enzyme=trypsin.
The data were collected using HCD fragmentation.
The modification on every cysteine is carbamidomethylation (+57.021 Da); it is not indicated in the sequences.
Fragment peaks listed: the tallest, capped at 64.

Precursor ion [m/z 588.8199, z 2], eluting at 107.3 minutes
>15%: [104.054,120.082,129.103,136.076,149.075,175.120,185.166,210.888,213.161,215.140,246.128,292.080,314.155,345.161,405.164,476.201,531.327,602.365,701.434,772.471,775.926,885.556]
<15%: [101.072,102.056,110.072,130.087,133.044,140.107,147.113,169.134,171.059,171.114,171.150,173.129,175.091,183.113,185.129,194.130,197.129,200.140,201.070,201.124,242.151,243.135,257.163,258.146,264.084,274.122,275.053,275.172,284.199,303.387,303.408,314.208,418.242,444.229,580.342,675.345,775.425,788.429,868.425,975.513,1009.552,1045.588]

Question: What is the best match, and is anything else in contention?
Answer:
1. MCLAVALTAAR (confidence 99%)

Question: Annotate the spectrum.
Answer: {"104.05": "immonium M", "133.04": "immonium C(cam)", "171.11": "internal AV", "175.12": "y1", "185.13": "internal LA", "197.13": "internal LT-H2O", "215.14": "internal LT", "242.15": "internal AVA", "246.13": "internal CL-CO", "257.16": "y5-H2O++", "264.08": "a2", "274.12": "internal CL", "284.20": "internal LAV", "292.08": "b2", "345.16": "internal CLA", "405.16": "b3", "418.24": "y4", "444.23": "internal CLAV", "476.20": "b4", "531.33": "y5", "602.37": "y6", "701.43": "y7", "772.47": "y8", "885.56": "y9", "1045.59": "y10"}

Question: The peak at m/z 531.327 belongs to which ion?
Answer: Ion: y5. m/z: 531.327. Corresponds to the last 5 residues (LTAAR), charge 1+.

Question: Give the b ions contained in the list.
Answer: b2, b3 and b4.